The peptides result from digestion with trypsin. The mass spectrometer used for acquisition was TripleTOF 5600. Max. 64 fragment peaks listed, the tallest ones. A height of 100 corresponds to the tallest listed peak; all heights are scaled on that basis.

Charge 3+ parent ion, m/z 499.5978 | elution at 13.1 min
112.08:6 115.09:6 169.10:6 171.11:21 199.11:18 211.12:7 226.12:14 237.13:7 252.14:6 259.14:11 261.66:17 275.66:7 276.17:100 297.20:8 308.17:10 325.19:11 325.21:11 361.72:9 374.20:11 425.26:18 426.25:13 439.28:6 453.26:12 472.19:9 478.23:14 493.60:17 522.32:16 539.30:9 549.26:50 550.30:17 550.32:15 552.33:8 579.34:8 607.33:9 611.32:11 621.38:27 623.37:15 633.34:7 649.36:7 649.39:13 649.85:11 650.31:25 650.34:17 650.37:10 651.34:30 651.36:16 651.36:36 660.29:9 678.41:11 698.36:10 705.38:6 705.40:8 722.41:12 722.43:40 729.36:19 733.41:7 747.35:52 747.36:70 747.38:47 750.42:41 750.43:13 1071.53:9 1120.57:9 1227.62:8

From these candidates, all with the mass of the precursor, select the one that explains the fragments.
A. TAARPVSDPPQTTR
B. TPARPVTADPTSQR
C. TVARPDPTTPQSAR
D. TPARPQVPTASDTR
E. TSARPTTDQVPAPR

D fits best. Count of matched b and y ions: 5 for A, 6 for B, 1 for C, 15 for D and 1 for E.

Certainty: 99%
Peak annotations: 276.17 is y2 | 747.36 is y7 | 549.26 is y5 | 722.43 is a7 | 650.31 is y6 | 171.11 is a2 | 729.36 is y7-H2O | 199.11 is b2 | 493.60 is p-H2O^3 | 651.36 is b6 | 623.37 is a6 | 478.23 is y4 | 226.12 is int PQ | 649.39 is int PARPQV | 426.25 is b4 | 750.43 is b7 | 453.26 is int ARPQ | 259.14 is y2-NH3 | 325.19 is int PQV | 374.20 is y7^2 | 611.32 is b12^2 | 649.85 is y12^2 | 698.36 is y13^2 | 1071.53 is y10 | 1227.62 is y11 | 733.41 is b7-NH3 | 633.34 is b6-H2O | 169.10 is int PA | 252.14 is b3-H2O